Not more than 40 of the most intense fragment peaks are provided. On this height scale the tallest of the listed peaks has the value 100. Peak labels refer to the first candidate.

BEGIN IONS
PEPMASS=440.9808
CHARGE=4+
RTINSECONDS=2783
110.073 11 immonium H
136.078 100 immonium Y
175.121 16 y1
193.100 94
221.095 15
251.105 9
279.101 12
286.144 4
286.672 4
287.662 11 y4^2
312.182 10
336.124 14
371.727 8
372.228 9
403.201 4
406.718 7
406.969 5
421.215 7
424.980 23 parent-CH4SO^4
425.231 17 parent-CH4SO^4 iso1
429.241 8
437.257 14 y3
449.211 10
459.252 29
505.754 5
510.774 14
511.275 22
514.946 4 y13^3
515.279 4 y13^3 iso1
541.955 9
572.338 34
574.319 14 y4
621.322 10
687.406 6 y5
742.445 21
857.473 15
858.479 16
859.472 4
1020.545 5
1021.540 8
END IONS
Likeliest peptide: M(+15.99)AGDRLDDAIIHYVR
Est. probability: 90%
Formula: C75H121N23O24S; Theoretical neutral mass: 1759.8676 Da; Explained intensity: 35%; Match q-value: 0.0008; Order not shown by the fragments: M1-A2, G3-I10, Y13-V14

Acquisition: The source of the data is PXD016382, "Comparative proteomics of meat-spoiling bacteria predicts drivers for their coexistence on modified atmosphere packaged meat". The sample: material: bacterial cells; medium: meat simulation medium; time: exponential growth phase. Digested with trypsin. Acquisition: HCD on Q Exactive HF-X.